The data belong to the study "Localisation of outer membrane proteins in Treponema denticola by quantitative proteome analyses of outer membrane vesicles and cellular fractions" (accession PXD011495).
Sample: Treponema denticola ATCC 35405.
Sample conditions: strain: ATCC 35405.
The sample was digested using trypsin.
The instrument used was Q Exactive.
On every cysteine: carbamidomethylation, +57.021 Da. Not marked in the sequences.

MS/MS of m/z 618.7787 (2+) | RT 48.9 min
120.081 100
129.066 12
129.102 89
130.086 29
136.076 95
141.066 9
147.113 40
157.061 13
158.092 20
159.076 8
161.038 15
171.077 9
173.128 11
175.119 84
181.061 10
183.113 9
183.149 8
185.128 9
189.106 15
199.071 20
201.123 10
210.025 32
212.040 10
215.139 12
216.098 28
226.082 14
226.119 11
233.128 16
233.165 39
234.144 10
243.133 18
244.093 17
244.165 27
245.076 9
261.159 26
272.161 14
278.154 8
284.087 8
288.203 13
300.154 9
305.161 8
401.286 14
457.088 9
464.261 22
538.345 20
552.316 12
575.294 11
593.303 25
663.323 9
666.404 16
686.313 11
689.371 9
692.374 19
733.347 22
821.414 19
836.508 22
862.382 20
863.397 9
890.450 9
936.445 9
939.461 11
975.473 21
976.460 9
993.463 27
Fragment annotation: {"175.12": "y1 +R", "464.26": "y4 +AAF", "593.30": "y5 +E", "692.37": "y6 +V", "821.41": "y7 +E", "936.45": "y8 +D", "993.46": "y9 +G", "244.09": "b2 +NE", "158.09": "y1-NH3", "305.16": "y2-NH3", "575.29": "y5-H2O", "226.08": "b2-H2O", "284.09": "b3-NH3", "216.10": "a2", "300.15": "int. VEA", "120.08": "immonium F"}
Top candidate: NEGDEVEAAFR - near certain
PTMs: none; Molecular formula: C51H77N15O21; Calculated monoisotopic mass: 1235.5418 Da; Precursor mass error: +0.8 ppm; Share of listed intensity explained: 32%; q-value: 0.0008; From protein: GMP synthase [glutamine-hydrolyzing] (guaA, Q73LZ4); Protein positions: 269-279; Neutral mass: 1235.543 Da